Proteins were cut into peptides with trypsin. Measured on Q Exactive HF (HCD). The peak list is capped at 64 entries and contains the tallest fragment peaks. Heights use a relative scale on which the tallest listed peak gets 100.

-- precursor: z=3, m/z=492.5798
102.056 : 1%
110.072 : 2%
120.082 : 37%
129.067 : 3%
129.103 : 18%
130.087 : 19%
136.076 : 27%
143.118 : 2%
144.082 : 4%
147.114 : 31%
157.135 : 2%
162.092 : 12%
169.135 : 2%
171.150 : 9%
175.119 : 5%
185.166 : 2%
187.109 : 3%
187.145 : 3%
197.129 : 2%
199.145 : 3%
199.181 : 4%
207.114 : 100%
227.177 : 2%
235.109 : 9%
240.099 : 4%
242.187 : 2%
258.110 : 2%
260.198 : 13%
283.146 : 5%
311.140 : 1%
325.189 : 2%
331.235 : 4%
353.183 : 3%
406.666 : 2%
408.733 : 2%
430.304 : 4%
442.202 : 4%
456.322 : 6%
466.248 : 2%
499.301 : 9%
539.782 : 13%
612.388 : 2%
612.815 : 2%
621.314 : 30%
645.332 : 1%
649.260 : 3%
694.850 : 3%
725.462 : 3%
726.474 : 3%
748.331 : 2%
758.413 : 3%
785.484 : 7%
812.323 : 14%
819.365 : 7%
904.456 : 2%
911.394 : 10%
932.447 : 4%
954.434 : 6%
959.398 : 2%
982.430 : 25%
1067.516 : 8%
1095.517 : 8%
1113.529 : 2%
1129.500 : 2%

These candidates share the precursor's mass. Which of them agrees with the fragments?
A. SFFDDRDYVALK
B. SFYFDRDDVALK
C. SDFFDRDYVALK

Option: B; peptide: SFYFDRDDVALK.

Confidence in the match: near certain, 99%
Assignments: 120.082 is Imm-F, 129.103 is y1-H2O, 130.087 is y1-NH3, 136.076 is Imm-Y, 147.114 is y1, 207.114 is a2, 235.109 is b2, 242.187 is y2-H2O, 260.198 is y2, 283.146 is internal FY-CO, 311.140 is internal FY, 331.235 is y3, 408.733 is y7^2, 430.304 is y4, 466.248 is y8^2, 539.782 is y9^2, 621.314 is y10^2, 694.850 is y11^2